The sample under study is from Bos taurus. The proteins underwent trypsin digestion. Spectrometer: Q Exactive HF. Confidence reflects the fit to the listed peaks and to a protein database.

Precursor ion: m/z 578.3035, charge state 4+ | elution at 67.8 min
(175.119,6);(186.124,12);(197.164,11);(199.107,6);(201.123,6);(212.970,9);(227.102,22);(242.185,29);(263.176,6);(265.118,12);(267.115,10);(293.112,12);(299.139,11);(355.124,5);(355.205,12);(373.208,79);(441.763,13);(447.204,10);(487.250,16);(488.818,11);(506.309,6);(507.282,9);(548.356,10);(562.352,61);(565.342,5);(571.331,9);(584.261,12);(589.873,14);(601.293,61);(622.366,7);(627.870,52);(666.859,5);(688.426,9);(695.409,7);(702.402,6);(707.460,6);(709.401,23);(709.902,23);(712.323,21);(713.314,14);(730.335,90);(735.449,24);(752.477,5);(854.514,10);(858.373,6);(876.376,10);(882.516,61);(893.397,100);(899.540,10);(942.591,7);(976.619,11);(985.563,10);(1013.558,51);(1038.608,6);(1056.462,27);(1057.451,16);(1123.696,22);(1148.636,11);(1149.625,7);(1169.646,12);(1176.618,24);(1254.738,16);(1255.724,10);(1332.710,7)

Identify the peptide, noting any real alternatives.
IKPTRPIGLFMYYENNPEK (99%)

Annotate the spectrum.
m/z 373.208: y3
m/z 487.250: y4
m/z 601.293: y5
m/z 730.335: y6
m/z 893.397: y7
m/z 447.204: y7^2+
m/z 1056.462: y8
m/z 242.185: b2
m/z 976.619: b9
m/z 488.818: b9^2+
m/z 1123.696: b10
m/z 562.352: b10^2+
m/z 1254.738: b11
m/z 627.870: b11^2+
m/z 709.401: b12^2+
m/z 584.261: y5-17
m/z 712.323: y6-18
m/z 713.314: y6-17
m/z 876.376: y7-17
m/z 199.107: int(PT)
m/z 227.102: int(PE)
m/z 265.118: int(YE-28)
m/z 293.112: int(YE)
m/z 565.342: int(PTRPI)
m/z 622.366: int(PTRPIG)
m/z 709.902: b12^2+ iso1

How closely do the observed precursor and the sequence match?
Using the theoretical m/z of 578.3042, one obtains an error of -1.3 ppm.

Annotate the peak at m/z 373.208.
m/z 373.208 is labelled y3, which refers to the last 3 residues (PEK), charge 1+.

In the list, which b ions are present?
b2, b9, b10, b11 and b12.